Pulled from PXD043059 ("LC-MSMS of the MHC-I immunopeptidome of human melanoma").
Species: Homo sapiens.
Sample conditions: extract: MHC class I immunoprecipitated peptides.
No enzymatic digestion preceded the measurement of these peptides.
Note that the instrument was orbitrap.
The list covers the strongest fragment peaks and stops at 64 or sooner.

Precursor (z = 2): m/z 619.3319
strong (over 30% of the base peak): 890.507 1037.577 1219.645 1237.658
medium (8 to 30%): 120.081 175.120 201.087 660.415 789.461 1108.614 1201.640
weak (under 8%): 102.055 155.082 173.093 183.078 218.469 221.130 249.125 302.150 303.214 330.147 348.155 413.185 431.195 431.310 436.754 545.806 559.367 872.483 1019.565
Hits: {"EAFTETQKKR": "very strong, 99%"}
Calculated monoisotopic mass: 1236.6463 Da
Mass error: +2.4 ppm
Intensity explained: 79%
Cleavages seen: 9 of 9
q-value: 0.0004
Order taken from the database: none
Marked peaks: {"102.06": "a_1", "120.08": "F immonium", "173.09": "a_2", "175.12": "y_1", "183.08": "b_2-H2O", "201.09": "b_2", "221.13": "FT-CO internal", "249.13": "FT internal", "303.21": "y_2", "330.15": "b_3-H2O", "348.16": "b_3", "431.20": "b_4-H2O", "431.31": "y_3", "436.75": "y_7-H2O++", "545.81": "y_9-H2O++", "559.37": "y_4", "660.42": "y_5", "789.46": "y_6", "890.51": "y_7", "1019.57": "y_8-H2O", "1037.58": "y_8", "1108.61": "y_9", "1237.66": "parent"}